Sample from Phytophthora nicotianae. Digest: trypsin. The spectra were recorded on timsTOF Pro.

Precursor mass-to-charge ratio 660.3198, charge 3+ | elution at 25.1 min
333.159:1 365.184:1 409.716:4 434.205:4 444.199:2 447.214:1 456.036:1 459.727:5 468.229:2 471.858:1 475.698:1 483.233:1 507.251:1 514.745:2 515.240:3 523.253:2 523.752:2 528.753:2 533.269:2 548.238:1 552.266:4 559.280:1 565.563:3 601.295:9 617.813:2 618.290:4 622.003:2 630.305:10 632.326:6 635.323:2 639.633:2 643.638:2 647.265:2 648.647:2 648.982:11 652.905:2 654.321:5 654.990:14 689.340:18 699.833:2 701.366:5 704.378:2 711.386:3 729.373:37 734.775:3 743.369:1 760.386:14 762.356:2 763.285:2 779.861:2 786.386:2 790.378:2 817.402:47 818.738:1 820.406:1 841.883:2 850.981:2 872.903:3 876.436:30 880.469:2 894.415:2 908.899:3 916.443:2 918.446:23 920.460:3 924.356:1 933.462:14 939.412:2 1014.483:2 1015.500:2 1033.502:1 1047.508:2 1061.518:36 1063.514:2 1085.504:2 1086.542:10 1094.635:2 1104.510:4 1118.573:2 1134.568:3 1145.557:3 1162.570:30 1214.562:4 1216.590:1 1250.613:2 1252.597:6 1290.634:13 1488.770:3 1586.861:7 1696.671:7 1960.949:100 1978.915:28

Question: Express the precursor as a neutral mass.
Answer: 1977.938 Da, found by subtracting 1.00728 from the m/z and multiplying the difference by 3.

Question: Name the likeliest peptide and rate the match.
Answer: RPDNFVFGQTGAGNNWAK
Probability correct: 99%
Lower-ranked matches: -

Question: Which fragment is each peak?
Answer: 333.159: int FGQ; 365.184: b(6)²⁺; 434.205: int FGQT; 459.727: y(9)²⁺; 483.233: b(4); 514.745: y(10)-H2O²⁺; 515.240: y(10)-NH3²⁺; 523.752: y(10)²⁺; 552.266: y(11)²⁺; 601.295: b(11)-H2O²⁺; 630.305: b(5); 632.326: y(5); 654.321: prec-H2O³⁺; 689.340: y(6); 729.373: b(6); 760.386: y(7); 779.861: b(15)-NH3²⁺; 817.402: y(8); 872.903: b(16)-NH3²⁺; 876.436: b(7); 916.443: b(8)-NH3; 918.446: y(9); 933.462: b(8); 1061.518: b(9); 1085.504: y(11)-H2O; 1134.568: a(10); 1145.557: b(10)-NH3; 1162.570: b(10); 1250.613: y(12); 1290.634: b(12)